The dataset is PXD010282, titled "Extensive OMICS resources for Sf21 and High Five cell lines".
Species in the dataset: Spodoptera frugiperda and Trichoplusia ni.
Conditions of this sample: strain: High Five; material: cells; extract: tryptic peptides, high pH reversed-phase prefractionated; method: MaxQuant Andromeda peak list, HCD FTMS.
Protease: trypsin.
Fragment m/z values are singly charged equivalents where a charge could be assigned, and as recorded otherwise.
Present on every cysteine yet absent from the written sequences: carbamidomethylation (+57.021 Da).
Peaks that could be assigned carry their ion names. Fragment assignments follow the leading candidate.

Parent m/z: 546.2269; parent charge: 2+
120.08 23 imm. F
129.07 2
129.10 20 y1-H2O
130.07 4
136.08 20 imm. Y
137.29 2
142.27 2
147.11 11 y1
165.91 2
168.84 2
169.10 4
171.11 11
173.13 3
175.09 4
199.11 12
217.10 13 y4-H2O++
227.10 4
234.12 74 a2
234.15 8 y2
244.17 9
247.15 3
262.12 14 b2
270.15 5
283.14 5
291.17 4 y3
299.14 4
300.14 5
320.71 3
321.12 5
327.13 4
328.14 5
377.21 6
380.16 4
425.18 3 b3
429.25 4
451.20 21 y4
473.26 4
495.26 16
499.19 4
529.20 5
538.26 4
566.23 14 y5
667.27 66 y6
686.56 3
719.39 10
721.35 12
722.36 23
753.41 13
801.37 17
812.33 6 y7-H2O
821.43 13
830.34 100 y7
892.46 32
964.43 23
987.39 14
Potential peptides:
1. NFYTDCGSK: 99%
Calculated mass: 1090.4390 Da
Bonds covered: 7 of 8
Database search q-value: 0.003
Organism: Trichoplusia ni
Cleavage: one end was not made by the enzyme